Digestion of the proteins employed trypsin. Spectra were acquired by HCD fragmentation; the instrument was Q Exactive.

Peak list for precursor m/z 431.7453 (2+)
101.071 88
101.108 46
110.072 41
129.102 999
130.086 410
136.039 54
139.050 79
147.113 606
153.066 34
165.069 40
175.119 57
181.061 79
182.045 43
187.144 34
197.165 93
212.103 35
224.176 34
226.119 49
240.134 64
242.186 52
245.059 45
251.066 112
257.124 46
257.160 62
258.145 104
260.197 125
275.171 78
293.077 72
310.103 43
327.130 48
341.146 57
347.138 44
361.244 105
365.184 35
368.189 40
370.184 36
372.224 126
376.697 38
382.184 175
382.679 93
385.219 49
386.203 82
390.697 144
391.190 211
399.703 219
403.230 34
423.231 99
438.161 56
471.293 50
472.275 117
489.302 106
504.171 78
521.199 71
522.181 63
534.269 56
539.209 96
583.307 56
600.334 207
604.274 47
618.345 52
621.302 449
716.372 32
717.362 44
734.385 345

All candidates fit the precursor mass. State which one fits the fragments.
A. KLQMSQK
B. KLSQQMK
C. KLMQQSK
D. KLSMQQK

D (KLSMQQK). b and y ions matched in the spectrum: 6 for A, 6 for B, 5 for C and 8 for D.

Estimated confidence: 99%
Explained peaks: Q immonium (101.071) | a_1 (101.108) | y_1-18 (129.102) | y_1-17 (130.086) | y_1 (147.113) | b_2-18 (224.176) | b_2 (242.186) | y_2-18 (257.160) | y_2-17 (258.145) | y_2 (275.171) | internal-SMQ (347.138) | y_3-18 (385.219) | y_3-17 (386.203) | y_3 (403.230) | prec-17(2+) (423.231) | y_4 (534.269) | y_5-17 (604.274) | y_5 (621.302) | b_6 (716.372) | y_6-17 (717.362) | y_6 (734.385)